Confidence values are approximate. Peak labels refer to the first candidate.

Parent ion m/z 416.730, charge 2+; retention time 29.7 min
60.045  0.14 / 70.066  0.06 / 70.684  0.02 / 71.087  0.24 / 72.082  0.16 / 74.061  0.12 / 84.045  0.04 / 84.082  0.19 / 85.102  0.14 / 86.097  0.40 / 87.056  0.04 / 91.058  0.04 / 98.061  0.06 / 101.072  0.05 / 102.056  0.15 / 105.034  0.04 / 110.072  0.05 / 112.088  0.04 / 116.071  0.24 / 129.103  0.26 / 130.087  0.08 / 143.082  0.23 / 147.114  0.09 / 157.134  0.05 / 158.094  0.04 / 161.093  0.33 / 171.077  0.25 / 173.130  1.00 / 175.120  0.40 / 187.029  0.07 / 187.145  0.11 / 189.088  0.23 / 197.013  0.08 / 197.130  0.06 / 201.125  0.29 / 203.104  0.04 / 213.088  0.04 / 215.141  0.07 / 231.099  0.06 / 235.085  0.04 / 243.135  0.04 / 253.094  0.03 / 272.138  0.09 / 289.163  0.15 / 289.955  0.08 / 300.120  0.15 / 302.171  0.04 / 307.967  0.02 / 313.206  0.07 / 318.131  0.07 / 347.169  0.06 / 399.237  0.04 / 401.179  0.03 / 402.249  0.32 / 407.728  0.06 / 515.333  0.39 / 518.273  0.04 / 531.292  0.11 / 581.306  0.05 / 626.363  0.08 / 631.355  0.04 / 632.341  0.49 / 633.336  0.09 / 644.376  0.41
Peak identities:
60.045  a1
74.061  immonium T
84.045  immonium E-H2O
86.097  immonium L/I
87.056  immonium N
102.056  immonium E
112.088  immonium R-NH3
158.094  y1-NH3
161.093  a2
171.077  b2-H2O
175.120  y1
189.088  b2
272.138  y2-NH3
289.163  y2
300.120  b3-H2O
318.131  b3
402.249  y3
407.728  precursor-H2O++
515.333  y4
626.363  y5-H2O
644.376  y5
Peptide candidates:
1. STEIINR, 80%
2. anything else, 20%
Neutral mass: 831.445 Da

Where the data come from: Enzyme: trypsin. Instrument used: Q Exactive.